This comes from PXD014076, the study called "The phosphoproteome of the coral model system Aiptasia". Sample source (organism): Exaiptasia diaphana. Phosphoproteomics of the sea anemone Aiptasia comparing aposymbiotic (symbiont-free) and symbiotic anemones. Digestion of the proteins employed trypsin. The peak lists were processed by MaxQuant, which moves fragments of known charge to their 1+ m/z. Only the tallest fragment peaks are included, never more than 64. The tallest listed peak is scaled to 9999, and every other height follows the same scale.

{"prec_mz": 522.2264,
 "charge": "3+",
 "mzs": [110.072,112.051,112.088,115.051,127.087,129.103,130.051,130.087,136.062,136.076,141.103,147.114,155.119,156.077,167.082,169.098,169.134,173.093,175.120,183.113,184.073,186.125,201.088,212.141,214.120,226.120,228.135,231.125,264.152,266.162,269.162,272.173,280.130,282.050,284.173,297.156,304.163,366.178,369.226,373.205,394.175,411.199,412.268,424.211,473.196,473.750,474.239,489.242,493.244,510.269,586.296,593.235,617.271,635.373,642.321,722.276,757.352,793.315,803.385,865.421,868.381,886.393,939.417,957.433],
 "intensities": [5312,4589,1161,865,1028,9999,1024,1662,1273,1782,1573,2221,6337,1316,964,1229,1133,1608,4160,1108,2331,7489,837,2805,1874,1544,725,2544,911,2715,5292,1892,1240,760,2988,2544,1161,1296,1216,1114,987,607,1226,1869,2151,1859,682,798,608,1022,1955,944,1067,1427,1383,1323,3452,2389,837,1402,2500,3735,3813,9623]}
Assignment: GGS(+79.97)INVAEDDDKHK (99%)
Modified residues: phosphorylation on S3
Chemical formula: C60H98N19O28P
Precursor mass error: +0.5 ppm
Cleavages seen: 10 of 13
Organism: Exaiptasia diaphana
Order not fixed by the main ion series: I4-V6
Identified fragments:
ion	m/z
y1-H2O+	129.103
y8+	957.433
immonium H	110.072
y8-H2O+	939.417
y7+	886.393
y6+	757.352
y2+	284.173
y2-H2O+	266.162
b4-H3PO4+	297.156
y7-H2O+	868.381
b3-H3PO4+	184.073
y1+	147.114
y1-NH3+	130.087
y5+	642.321
y3+	412.268
b6-H3PO4+	510.269
y4++	264.152
b2+	115.051
b3+	282.050
b5-H3PO4+	411.199